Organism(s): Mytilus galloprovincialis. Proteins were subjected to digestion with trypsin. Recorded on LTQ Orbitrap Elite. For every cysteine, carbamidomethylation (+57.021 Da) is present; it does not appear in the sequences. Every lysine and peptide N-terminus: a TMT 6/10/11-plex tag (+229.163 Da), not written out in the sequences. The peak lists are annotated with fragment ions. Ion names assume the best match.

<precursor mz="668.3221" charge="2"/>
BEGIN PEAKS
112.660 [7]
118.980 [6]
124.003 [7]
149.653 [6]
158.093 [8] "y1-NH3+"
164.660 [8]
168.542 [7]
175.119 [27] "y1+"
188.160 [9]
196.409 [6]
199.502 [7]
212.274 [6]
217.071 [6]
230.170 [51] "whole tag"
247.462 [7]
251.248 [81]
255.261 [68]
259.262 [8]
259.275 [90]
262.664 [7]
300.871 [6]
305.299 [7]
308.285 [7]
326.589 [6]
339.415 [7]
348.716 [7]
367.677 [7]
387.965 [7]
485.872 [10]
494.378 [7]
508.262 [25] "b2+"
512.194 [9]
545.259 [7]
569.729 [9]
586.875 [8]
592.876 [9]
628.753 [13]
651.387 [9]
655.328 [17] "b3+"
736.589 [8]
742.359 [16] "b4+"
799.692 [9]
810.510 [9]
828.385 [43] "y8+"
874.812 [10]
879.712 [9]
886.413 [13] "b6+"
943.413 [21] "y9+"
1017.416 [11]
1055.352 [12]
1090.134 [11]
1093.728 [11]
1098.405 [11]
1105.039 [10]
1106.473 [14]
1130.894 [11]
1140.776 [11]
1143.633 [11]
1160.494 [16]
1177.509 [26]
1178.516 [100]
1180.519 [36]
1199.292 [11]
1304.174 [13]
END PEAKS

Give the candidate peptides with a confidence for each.
YDFSSGTSSR, probability 99%

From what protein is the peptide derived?
Glycerol-3-phosphate dehydrogenase (MGAL_10B063927, A0A8B6FJG6), residues 202 to 211.

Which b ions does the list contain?
b2, b3, b4 and b6.

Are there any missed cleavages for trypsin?
No site was missed.